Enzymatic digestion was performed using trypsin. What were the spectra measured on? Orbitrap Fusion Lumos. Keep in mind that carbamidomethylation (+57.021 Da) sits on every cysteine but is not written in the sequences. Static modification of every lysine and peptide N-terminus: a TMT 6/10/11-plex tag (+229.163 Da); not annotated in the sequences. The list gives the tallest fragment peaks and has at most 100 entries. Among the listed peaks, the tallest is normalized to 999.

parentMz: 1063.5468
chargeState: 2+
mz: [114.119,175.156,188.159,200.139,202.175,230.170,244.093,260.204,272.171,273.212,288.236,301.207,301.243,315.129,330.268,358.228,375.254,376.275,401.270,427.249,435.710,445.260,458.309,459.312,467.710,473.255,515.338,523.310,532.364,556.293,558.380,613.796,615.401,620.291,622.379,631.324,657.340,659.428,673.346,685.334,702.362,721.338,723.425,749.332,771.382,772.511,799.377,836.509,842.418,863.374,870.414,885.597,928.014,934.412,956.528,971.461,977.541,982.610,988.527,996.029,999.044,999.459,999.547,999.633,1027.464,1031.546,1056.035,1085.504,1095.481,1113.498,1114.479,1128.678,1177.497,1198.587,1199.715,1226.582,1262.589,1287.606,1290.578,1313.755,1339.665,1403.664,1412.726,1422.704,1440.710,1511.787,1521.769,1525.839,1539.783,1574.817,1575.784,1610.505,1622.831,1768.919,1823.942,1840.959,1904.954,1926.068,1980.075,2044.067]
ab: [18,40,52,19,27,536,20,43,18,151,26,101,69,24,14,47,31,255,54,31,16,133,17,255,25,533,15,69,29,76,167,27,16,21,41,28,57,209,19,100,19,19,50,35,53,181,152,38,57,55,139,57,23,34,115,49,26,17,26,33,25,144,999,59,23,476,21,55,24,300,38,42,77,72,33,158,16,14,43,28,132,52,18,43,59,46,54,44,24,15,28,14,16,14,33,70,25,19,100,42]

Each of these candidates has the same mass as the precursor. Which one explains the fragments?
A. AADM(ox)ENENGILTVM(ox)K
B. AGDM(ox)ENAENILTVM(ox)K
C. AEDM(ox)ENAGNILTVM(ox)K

AGDM(ox)ENAENILTVM(ox)K, option B. Totals of matched b and y ions: 9 for A, 15 for B and 9 for C.

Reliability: 0.99
Assignments: 230.170 (cleaved tag), 273.212 (a1), 301.207 (b1), 315.129 (int. ENA), 358.228 (b2), 376.275 (y1), 445.260 (a3), 459.312 (y2-CH4SO), 473.255 (b3), 523.310 (y2), 556.293 (b4-CH4SO), 558.380 (y3-CH4SO), 620.291 (b4), 622.379 (y3), 659.428 (y4-CH4SO), 685.334 (b5-CH4SO), 721.338 (a5), 723.425 (y4), 749.332 (b5), 772.511 (y5-CH4SO), 799.377 (b6-CH4SO), 836.509 (y5), 863.374 (b6), 870.414 (b7-CH4SO), 885.597 (y6-CH4SO), 934.412 (b7), 999.459 (b8-CH4SO), 999.633 (y7-CH4SO), 1031.546 (prec-CH4SO++), 1113.498 (b9-CH4SO), 1128.678 (y8-CH4SO), 1177.497 (b9), 1199.715 (y9-CH4SO), 1226.582 (b10-CH4SO), 1262.589 (a10), 1290.578 (b10), 1313.755 (y10-CH4SO), 1339.665 (b11-CH4SO), 1403.664 (b11), 1440.710 (b12-CH4SO), 1539.783 (b13-CH4SO)